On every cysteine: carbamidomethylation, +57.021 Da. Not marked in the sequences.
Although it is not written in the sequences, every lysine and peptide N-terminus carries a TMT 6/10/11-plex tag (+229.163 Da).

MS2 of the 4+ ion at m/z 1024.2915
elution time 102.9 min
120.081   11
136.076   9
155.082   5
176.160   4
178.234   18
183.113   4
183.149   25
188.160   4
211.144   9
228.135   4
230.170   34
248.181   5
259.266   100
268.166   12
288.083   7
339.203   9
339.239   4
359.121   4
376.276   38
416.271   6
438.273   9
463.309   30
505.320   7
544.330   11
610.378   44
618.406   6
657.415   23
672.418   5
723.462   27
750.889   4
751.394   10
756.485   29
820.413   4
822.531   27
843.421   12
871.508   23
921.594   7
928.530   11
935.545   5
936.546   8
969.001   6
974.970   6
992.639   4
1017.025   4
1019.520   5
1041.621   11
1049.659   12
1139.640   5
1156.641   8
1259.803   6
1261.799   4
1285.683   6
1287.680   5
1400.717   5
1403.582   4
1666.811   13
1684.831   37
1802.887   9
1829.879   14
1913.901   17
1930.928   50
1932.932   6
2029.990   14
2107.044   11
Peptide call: SVQLVN(deam)GIDEDM(ox)NSYTVGPIVANGDPIGAVVIFSK (0.98)
Modified residues: deamidation on N6 and oxidation on M12; Formula: C176[13C]8H295N41[15N]2O59S; Calculated monoisotopic mass: 4093.1335 Da; Protein: Stage V sporulation protein T (spoVT, P37554); Taxon: Bacillus subtilis; Precursor neutral mass: 4093.137 Da; Order taken from the database: S1-V2, M12-D25, P26-I27
Annotated peaks:
mz,ion
120.081,immonium F
136.076,immonium Y
228.135,int(GAV)
230.170,whole tag
268.166,int(GPI)
339.203,int(PIGA)
376.276,y1
416.271,b2
438.273,int(PIGAV)
463.309,y2
544.330,b3
610.378,y3
657.415,b4
723.462,y4
756.485,b5
822.531,y5
871.508,b6
921.594,y6
928.530,b7
992.639,y7
1041.621,b8
1049.659,y8
1156.641,b9
1259.803,y10
1285.683,b10
1400.717,b11
1684.831,b14-CH4SO

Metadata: The sample was obtained from Bacillus subtilis PY79. Proteolytic enzyme: trypsin. Instrument of acquisition: Orbitrap Fusion.